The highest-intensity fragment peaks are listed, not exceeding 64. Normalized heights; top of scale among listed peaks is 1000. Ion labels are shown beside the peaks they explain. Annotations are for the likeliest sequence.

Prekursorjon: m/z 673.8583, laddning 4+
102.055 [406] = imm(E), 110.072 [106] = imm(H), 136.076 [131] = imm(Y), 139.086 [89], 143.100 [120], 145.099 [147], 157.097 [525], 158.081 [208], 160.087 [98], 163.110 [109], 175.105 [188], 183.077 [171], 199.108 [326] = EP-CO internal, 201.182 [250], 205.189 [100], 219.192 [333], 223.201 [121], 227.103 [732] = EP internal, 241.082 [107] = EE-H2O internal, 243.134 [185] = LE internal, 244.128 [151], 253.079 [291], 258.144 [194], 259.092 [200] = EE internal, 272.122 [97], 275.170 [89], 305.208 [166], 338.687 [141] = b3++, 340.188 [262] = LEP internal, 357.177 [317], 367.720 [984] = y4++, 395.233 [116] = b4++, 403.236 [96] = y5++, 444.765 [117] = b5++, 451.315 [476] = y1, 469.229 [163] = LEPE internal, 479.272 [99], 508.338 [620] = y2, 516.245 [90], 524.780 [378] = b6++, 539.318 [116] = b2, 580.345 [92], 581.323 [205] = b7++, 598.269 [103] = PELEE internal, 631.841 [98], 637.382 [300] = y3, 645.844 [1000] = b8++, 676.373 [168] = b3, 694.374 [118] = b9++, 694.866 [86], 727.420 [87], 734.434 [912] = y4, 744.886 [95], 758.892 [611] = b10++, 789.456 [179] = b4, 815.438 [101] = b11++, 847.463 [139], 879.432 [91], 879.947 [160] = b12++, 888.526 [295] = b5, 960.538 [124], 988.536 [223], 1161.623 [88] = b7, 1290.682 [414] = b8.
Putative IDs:
* [+304.2054]-AYHLVC[+57.0215]LEPELEEAPEGK[+304.2054], firm
PTMs: an iTRAQ 8-plex tag on the N-terminus, carbamidomethylation on C6 and an iTRAQ 8-plex tag on K18 | Molecular formula: C106[13C]14H190N28[15N]2O37S | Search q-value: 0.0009 | Source protein: Chromodomain-helicase-DNA-binding protein Mi-2-like protein (C7M84_010750, A0A3R7MVU1) | Location: 184-201 | Measured neutral mass: 2691.404 Da | Order taken from the database: A1-Y2

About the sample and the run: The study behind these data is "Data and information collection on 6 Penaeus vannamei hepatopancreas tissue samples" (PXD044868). Sample organism: Penaeus vannamei. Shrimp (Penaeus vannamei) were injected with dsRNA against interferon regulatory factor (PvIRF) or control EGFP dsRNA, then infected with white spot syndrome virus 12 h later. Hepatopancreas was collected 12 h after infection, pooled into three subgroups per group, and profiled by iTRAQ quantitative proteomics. Recorded for this sample: material: hepatopancreas; treatment: white spot syndrome virus infection; time: 12 h post infection. The protease here was trypsin. The experiment used Q Exactive HF as its mass spectrometer.